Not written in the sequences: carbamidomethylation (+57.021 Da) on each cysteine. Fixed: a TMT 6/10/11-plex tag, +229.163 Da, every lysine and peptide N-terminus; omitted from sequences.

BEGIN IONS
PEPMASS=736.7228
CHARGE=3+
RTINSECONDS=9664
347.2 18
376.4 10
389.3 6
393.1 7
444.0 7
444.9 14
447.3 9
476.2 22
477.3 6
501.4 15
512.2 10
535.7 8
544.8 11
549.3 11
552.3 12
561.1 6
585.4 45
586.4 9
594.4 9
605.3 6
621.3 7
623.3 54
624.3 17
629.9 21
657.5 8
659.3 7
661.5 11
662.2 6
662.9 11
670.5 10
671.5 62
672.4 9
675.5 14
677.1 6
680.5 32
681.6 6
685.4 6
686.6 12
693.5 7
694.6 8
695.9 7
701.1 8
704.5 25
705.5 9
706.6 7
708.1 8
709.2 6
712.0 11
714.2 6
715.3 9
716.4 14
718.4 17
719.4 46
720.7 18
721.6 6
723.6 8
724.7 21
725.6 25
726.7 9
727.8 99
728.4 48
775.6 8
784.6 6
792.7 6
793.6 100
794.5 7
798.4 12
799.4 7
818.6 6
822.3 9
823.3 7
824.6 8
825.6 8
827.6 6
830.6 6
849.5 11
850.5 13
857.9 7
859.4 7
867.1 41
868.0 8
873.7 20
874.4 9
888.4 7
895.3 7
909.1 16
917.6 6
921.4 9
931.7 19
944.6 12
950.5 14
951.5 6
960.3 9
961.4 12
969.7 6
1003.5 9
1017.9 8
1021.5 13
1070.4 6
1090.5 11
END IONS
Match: GFDPNQLSVATLLFEGDR
How sure: 0.99
Alternatives: none found
PTMs: only the fixed ones
Formula: C96[13C]4H155N24[15N]O31
Bond coverage: 10 of 17
Protein match: Alkyldihydroxyacetonephosphate synthase, peroxisomal (AGPS, O00116)
Location: 457-474
Protein's organism: Homo sapiens
Order not fixed by the main ion series: F2-D3, P4-Q6, L7-V9, D17-R18
Annotation:
ion	m/z
y3	347.2
y4	476.2
y4 13C	477.3
b3	549.3
b9-H2O^2	585.4
b9^2	594.4
y5-H2O	605.3
y5	623.3
y5 13C	624.3
b10^2	629.9
b11-H2O^2	671.5
b11^2	680.5
y6-H2O	718.4
y6-NH3	719.4
b12-H2O^2	727.8
b13^2	793.6
y15^2	830.6
y7	849.5
b14^2	867.1
b6	888.4
b15^2	931.7
y8	950.5
y8 13C	951.5
b16^2	960.3
y17^2	961.4
y9	1021.5

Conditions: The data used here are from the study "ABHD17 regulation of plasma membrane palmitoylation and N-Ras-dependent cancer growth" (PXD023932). Sample from Homo sapiens. The digest was prepared with trypsin. Peptide fragmentation: CID. MS2 resolution: low (0.5 m/z tolerance).